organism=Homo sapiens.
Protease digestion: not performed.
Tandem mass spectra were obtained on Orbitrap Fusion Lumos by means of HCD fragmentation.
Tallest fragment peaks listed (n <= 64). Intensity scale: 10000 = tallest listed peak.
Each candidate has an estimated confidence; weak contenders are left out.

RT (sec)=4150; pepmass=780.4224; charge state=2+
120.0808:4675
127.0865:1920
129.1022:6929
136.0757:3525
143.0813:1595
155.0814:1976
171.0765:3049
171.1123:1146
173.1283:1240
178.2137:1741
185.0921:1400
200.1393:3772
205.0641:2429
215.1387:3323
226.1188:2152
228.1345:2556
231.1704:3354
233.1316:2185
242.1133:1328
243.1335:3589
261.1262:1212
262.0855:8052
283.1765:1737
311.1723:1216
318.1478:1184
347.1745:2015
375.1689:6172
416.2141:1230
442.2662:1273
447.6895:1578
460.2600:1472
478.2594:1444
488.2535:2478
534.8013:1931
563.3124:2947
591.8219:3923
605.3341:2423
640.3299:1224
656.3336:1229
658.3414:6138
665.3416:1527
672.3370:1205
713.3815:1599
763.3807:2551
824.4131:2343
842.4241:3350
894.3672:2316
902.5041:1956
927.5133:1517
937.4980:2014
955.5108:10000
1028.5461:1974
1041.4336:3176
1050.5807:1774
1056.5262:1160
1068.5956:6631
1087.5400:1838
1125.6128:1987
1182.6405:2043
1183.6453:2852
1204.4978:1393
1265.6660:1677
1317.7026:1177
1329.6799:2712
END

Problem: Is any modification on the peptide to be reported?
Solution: The answer is yes: oxidation on M13.

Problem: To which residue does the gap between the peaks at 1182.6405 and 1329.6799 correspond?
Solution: The residue matching the gap of 147.0394 is methionine (M) with oxidation, residue mass 147.0354.

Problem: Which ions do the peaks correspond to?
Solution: 231.17 [y_2+] | 605.33 [y_6+] | 902.50 [y_9+] | 1317.70 [y_13+] | 243.13 [b_2+] | 442.27 [b_4+] | 658.34 [b_6+] | 842.42 [b_8+] | 955.51 [b_9+] | 478.26 [b_9++] | 1068.60 [b_10+] | 534.80 [b_10++] | 1125.61 [b_11+] | 563.31 [b_11++] | 1182.64 [b_12+] | 591.82 [b_12++] | 1329.68 [b_13+] | 665.34 [b_13++] | 640.33 [b_6-H2O+] | 824.41 [b_8-H2O+] | 937.50 [b_9-H2O+] | 1050.58 [b_10-H2O+] | 656.33 [b_13-H2O++] | 215.14 [a_2+] | 927.51 [a_9+] | 171.11 [internal LG] | 185.09 [internal PS] | 200.14 [internal AK] | 205.06 [internal GM[+15.9949]] | 228.13 [internal LGG] | 233.13 [internal M[+15.9949]I-CO] | 261.13 [internal M[+15.9949]I] | 262.09 [internal GGM[+15.9949]] | 318.15 [internal GM[+15.9949]I] | 375.17 [internal LGGM[+15.9949]] | 416.21 [internal AKTD] | 1183.65 [b_12+ isotope]

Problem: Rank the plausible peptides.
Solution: LEAKTDPSILGGM[+15.9949]IV, 99%

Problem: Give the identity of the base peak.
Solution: m/z 955.5108: b_9+, the first 9 residues (LEAKTDPSI), charge 1+.

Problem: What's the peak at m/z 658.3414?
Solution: Assignment for m/z 658.3414: b_6+, i.e. the first 6 residues (LEAKTD), charge 1+.